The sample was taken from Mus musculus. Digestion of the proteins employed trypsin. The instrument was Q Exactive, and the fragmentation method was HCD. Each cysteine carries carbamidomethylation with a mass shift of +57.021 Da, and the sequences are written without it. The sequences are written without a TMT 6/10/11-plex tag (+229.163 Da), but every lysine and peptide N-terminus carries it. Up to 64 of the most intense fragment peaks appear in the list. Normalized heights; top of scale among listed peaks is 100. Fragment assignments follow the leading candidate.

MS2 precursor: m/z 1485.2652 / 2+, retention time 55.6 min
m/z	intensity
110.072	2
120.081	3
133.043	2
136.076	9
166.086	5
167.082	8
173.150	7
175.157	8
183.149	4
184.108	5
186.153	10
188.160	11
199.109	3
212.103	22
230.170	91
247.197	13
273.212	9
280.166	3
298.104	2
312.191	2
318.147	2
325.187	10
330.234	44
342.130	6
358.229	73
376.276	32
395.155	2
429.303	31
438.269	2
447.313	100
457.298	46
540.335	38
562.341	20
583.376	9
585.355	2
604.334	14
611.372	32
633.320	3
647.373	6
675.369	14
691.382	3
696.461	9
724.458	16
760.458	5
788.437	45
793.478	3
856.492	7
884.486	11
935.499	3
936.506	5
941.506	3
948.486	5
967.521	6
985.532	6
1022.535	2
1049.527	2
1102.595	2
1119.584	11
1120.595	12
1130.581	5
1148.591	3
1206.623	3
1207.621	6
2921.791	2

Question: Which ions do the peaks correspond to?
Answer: 376.276 is y1 +K; 447.313 is y2 +A; 562.341 is y3 +D; 691.382 is y4 +E; 788.437 is y5 +P; 935.499 is y6 +F; 1022.535 is y7 +S; 1119.584 is y8 +P; 1206.623 is y9 +S; 358.229 is b1 +Q; 457.298 is b2 +V; 604.334 is b3 +M[+15.9949]; 675.369 is b4 +A; 948.486 is b6 +LC; 1049.527 is b7 +T; 540.335 is b3-CH4SO; 611.372 is b4-CH4SO; 724.458 is b5-CH4SO; 884.486 is b6-CH4SO; 985.532 is b7-CH4SO; 1148.591 is b8-CH4SO; 330.234 is a1; 429.303 is a2; 647.373 is a4; 184.108 is int(PN-CO); 212.103 is int(PN); 318.147 is int(VM[+15.9949]A); 325.187 is int(PNL); 342.130 is int(PED); 438.269 is int(PNLL); 120.081 is imm. F; 133.043 is imm. C(cam); 136.076 is imm. Y; 230.170 is intact tag; 1120.595 is y8 isotope

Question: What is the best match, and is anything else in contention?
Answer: QVM[+15.9949]ALCTYPNLLNSPSFPEDAK, 99%

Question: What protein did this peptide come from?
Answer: Alanine aminotransferase 2 (Gpt2, Q8BGT5), residues 111 to 132.

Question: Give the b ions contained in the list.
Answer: b1, b2, b3, b4, b6 and b7.

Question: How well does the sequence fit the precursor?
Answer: Taking 1485.2613 as the calculated m/z, the error equals +2.6 ppm.

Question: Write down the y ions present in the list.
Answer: y1, y2, y3, y4, y5, y6, y7, y8 and y9.